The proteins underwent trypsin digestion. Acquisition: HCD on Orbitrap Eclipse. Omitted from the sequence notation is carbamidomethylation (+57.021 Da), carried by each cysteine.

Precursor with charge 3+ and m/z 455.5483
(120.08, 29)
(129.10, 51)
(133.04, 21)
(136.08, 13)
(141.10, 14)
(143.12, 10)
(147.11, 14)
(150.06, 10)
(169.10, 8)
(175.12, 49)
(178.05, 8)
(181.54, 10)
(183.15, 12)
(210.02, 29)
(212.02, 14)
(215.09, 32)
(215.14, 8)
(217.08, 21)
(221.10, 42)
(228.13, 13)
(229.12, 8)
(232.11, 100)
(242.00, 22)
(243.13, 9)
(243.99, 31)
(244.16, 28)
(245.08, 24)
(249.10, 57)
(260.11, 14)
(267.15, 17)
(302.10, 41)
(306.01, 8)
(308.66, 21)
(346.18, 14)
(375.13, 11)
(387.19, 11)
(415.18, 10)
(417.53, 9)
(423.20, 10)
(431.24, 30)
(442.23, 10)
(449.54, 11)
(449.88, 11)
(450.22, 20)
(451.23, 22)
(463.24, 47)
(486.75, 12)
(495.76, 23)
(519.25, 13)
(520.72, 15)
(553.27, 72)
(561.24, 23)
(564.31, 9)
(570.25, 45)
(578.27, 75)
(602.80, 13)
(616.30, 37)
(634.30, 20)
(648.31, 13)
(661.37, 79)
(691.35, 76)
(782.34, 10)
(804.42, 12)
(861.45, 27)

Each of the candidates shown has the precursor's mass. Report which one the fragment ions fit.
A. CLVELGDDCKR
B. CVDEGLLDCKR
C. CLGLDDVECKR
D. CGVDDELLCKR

B
Matched b and y ions: 4 for A, 12 for B, 5 for C and 3 for D.

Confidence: 0.99
Fragment ions:
m/z 175.12: y1
m/z 463.24: y3
m/z 578.27: y4
m/z 691.35: y5
m/z 346.18: y5^2
m/z 861.45: y7
m/z 431.24: y7^2
m/z 495.76: y8^2
m/z 553.27: y9^2
m/z 602.80: y10^2
m/z 260.11: b2
m/z 375.13: b3
m/z 561.24: y4-NH3
m/z 486.75: y8-H2O^2
m/z 133.04: a1
m/z 232.11: a2
m/z 449.54: precursor-H2O^3
m/z 449.88: precursor-NH3^3
m/z 302.10: DEG internal
m/z 415.18: DEGL internal